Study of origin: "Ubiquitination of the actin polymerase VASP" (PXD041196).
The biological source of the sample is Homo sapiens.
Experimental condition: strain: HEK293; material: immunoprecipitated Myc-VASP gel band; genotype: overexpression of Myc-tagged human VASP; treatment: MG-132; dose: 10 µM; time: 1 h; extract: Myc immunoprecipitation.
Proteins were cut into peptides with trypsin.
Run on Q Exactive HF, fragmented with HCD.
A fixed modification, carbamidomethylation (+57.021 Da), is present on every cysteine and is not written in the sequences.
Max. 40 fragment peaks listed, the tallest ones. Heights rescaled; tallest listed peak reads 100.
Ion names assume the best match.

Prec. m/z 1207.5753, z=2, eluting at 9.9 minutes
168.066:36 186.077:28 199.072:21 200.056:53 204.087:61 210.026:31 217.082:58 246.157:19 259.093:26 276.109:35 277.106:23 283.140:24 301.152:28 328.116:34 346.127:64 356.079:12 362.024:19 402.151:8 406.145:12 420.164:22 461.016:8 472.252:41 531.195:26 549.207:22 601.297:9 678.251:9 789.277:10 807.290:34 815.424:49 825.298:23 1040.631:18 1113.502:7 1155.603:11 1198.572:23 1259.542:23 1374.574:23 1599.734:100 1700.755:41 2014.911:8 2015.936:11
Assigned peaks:
mz,ion
246.16,y2 +AR
472.25,y4 +PE
601.30,y5 +E
1259.54,y11
1374.57,y12 +D
1599.73,y14 +PK
1700.76,y15 +T
2014.91,y18 +GEK
301.15,b3 +ATQ
815.42,b8
1155.60,b11 +PKD
1113.50,y10-17
283.14,b3-18
1198.57,precursor-18^2
Rank 1: ATQVGEKTPKDESANQEEPEAR
Confidence: 90%
PTMs: none
Calculated mass: 2413.1357 Da
Mass error: +0.1 ppm
Intensity explained: 37%
Bond coverage: 9 of 21
Protein match: Vasodilator-stimulated phosphoprotein (VASP, P50552)
Neutral mass: 2413.136 Da